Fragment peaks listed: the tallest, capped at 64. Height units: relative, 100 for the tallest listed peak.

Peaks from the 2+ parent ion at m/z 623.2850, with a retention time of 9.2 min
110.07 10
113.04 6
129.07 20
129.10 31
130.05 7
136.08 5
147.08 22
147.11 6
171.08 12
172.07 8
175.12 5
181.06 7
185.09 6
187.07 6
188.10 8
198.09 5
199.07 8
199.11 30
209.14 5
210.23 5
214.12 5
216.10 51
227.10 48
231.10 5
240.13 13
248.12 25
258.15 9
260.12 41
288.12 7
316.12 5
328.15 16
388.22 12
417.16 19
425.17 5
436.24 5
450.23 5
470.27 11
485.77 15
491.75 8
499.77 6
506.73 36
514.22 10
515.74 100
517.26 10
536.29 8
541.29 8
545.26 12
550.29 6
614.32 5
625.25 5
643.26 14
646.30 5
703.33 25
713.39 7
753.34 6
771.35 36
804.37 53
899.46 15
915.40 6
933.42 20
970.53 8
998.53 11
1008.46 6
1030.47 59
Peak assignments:
internal PS	185.09
internal GE	187.07
a2	188.10
b2-18	198.09
b2-17	199.07
internal PE-28	199.11
b2	216.10
internal PE	227.10
internal ET	231.10
internal EK-18	240.13
internal EK	258.15
y3	260.12
internal ETG	288.12
internal GEE	316.12
internal PET	328.15
y4	388.22
internal ETGE	417.16
b4-17	425.17
y10-18^2+	506.73
internal PETGE	514.22
y10^2+	515.74
y5	517.26
internal PETGEE	643.26
y6	646.30
y7	703.33
y8	804.37
y9-18	915.40
y9	933.42
y10	1030.47
Peptide matches: {"TNPETGEEKPSG": "firm, 99%"}
Elemental formula: C50H80N14O23 | Theoretical neutral mass: 1244.5521 Da | Error: +2.7 ppm | Protein: Eukaryotic translation initiation factor 4H (LOC116308082, A0A6P8J947) | Protein positions: 267-278 | Peptide ends: one end was not made by the enzyme | Residues whose order the peaks leave open: T1-N2, P10-G12

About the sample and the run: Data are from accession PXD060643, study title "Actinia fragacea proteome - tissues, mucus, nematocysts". Source species: Actinia fragacea. Conditions of this sample: extract: SDT buffer protein extract, trypsin digest. Digestion enzyme: trypsin. Fragmentation by HCD; spectra measured on Q Exactive HF.